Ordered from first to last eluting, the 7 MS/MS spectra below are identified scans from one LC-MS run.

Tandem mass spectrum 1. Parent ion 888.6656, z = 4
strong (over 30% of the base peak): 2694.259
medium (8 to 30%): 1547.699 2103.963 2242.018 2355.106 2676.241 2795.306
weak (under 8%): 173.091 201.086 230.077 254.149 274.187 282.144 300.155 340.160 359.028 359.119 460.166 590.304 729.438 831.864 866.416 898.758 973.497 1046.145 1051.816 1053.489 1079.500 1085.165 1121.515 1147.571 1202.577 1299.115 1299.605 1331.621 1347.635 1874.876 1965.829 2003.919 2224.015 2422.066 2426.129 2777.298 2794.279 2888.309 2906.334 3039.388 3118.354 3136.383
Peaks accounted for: [(274.187, "y2"), (729.438, "y6"), (973.497, "y8"), (1202.577, "y10"), (1331.621, "y11"), (1547.699, "y13"), (831.864, "y14(2+)"), (1874.876, "y16"), (2003.919, "y17"), (2242.018, "y19"), (1121.515, "y19(2+)"), (2355.106, "y20"), (2426.129, "y21"), (1299.115, "y23(2+)"), (866.416, "y23(3+)"), (2694.259, "y24"), (1347.635, "y24(2+)"), (898.758, "y24(3+)"), (2795.306, "y25"), (3039.388, "y27"), (1051.816, "y28(3+)"), (201.086, "b2"), (300.155, "b3"), (2224.015, "y19-18"), (2676.241, "y24-18"), (2777.298, "y25-18"), (2906.334, "y26-18"), (3136.383, "y28-17"), (282.144, "b3-18"), (173.091, "a2"), (230.077, "internal ND"), (340.160, "internal PGNA"), (359.119, "internal NDE"), (460.166, "internal NDET"), (590.304, "internal PGNAIH")]
Shortlist: {"EAVVNDETPGNAIHTEVIDSEENDEDGRIEVR": 0.99}

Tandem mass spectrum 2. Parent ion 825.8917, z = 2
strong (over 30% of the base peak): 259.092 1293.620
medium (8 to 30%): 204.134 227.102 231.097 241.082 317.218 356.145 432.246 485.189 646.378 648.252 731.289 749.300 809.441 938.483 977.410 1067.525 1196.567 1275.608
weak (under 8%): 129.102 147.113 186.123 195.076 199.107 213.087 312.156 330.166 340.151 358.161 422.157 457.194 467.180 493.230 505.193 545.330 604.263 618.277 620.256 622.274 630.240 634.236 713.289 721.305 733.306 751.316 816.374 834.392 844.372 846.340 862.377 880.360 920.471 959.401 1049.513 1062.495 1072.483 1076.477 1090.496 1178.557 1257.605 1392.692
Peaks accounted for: [(147.113, "y1"), (204.134, "y2"), (317.218, "y3"), (432.246, "y4"), (545.330, "y5"), (646.378, "y6"), (809.441, "y7"), (938.483, "y8"), (1067.525, "y9"), (1196.567, "y10"), (1293.620, "y11"), (1392.692, "y12"), (259.092, "b2"), (358.161, "b3"), (129.102, "y1-18"), (186.123, "y2-18"), (920.471, "y8-18"), (1049.513, "y9-18"), (1178.557, "y10-18"), (1275.608, "y11-18"), (241.082, "b2-18"), (340.151, "b3-18"), (231.097, "a2"), (330.166, "a3"), (199.107, "internal PE-28"), (227.102, "internal PE"), (356.145, "internal PEE"), (422.157, "internal EEY"), (485.189, "internal PEEE"), (493.230, "internal YTID"), (648.252, "internal PEEEY"), (749.300, "internal PEEEYT")]
Shortlist: {"EEVPEEEYTIDIGK": 0.99}

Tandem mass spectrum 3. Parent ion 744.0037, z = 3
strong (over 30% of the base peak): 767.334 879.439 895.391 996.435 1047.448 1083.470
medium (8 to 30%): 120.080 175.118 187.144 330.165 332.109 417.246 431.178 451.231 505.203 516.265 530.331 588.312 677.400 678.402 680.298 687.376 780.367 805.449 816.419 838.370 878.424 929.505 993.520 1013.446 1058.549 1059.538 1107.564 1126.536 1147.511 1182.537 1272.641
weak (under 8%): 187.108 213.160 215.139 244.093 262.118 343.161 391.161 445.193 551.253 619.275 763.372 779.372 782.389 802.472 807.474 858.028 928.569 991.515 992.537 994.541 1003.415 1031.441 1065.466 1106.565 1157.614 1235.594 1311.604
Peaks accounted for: [(175.118, "y1"), (451.231, "y3"), (680.298, "y5"), (767.334, "y6"), (838.370, "y7"), (895.391, "y8"), (996.435, "y9"), (1083.470, "y10"), (1182.537, "y11"), (187.108, "b2"), (431.178, "b4"), (1065.466, "y10-18"), (1013.446, "y18-18(2+)"), (1031.441, "b9-17"), (244.093, "internal NE"), (262.118, "internal NF"), (332.109, "internal SED"), (343.161, "internal DIN"), (391.161, "internal FNE"), (445.193, "internal SEDI"), (505.203, "internal NFNE"), (120.080, "imm(F)")]
Shortlist: {"VSEDINFNEVSTGASNDFER": 0.99}

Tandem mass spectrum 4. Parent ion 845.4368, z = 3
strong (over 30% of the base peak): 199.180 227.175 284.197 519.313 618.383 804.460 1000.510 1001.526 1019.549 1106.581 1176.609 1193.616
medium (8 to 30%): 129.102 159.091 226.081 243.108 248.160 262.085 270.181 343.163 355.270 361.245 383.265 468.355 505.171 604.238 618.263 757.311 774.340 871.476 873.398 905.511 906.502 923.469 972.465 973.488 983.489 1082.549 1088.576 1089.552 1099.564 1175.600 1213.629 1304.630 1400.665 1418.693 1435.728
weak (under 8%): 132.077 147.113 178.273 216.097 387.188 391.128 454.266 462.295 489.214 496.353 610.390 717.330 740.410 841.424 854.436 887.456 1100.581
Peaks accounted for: [(147.113, "y1"), (248.160, "y2"), (361.245, "y3"), (462.295, "y4"), (519.313, "y5"), (618.383, "y6"), (804.460, "y7"), (905.511, "y8"), (1019.549, "y9"), (1106.581, "y10"), (1193.616, "y11"), (1435.728, "y13"), (227.175, "b2"), (284.197, "b3"), (383.265, "b4"), (496.353, "b5"), (610.390, "b6"), (871.476, "b8"), (1000.510, "b9"), (1099.564, "b10"), (1213.629, "b11"), (129.102, "y1-18"), (1001.526, "y9-18"), (1088.576, "y10-18"), (1089.552, "y10-17"), (1175.600, "y11-18"), (1304.630, "y12-17"), (1418.693, "y13-17"), (740.410, "b7-17"), (854.436, "b8-17"), (983.489, "b9-17"), (1082.549, "b10-17"), (199.180, "a2"), (355.270, "a4"), (468.355, "a5"), (216.097, "internal QS"), (243.108, "internal NQ"), (262.085, "internal NM[+15.9949]"), (270.181, "internal LGV"), (343.163, "internal NEV"), (391.128, "internal M[+15.9949]NE"), (489.214, "internal LNM[+15.9949]N"), (505.171, "internal NM[+15.9949]NE"), (159.091, "imm(W)")]
Shortlist: {"LLGVLNM[+15.9949]NEVNQSSNTWVGTLTK": 0.99}

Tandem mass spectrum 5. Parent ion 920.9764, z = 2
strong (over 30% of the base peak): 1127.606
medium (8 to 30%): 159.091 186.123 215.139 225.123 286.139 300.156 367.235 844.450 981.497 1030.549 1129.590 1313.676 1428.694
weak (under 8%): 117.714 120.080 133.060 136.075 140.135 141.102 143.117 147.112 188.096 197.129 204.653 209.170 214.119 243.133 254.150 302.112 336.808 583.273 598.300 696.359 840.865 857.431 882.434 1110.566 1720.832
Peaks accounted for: [(147.112, "y1"), (844.450, "y8"), (1030.549, "y10"), (1127.606, "y11"), (1313.676, "y12"), (1428.694, "y13"), (243.133, "b2"), (300.156, "b3"), (1110.566, "y11-17"), (225.123, "b2-18"), (215.139, "a2"), (186.123, "internal VN-28"), (214.119, "internal VN"), (286.139, "internal GID"), (302.112, "internal DW"), (159.091, "imm(W)")]
Shortlist: {"ELGIDWPSVNANLDAVK": 0.99}

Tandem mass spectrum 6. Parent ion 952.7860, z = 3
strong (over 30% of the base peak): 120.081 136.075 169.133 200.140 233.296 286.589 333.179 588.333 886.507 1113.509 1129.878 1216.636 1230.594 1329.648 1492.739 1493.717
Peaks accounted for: [(333.179, "y3"), (588.333, "y6"), (886.507, "y9"), (1230.594, "y12"), (1329.648, "y13"), (1492.739, "y14"), (120.081, "imm(F)"), (136.075, "imm(Y)")]
Shortlist: {"EIFEQFVDC[+57.0215]PVYVDNDANIAALGEK": 0.90}

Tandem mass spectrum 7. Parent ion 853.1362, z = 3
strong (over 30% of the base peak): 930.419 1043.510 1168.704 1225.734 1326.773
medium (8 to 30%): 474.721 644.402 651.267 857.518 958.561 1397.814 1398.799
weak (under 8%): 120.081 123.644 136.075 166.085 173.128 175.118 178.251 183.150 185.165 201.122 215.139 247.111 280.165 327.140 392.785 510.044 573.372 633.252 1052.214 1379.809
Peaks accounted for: [(175.118, "y1"), (573.372, "y5"), (644.402, "y6"), (857.518, "y8"), (958.561, "y9"), (1168.704, "y11"), (1225.734, "y12"), (1326.773, "y13"), (1397.814, "y14"), (247.111, "b2"), (651.267, "b6"), (1379.809, "y14-18"), (633.252, "b6-18"), (930.419, "b9-18"), (1043.510, "b10-18"), (173.128, "internal VT-28"), (201.122, "internal VT"), (215.139, "internal TI")]
Shortlist: {"VM[+15.9949]TSDTPVTIVATGPLTNVATALIR": 0.90}

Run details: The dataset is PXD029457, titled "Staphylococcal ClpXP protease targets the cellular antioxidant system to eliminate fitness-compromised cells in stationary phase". Sample organism: Staphylococcus aureus. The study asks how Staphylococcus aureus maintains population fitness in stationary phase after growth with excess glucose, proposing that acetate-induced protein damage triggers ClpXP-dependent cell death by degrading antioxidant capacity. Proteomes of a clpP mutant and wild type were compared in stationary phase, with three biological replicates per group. The digesting enzyme was trypsin. MS used: Orbitrap Fusion Lumos.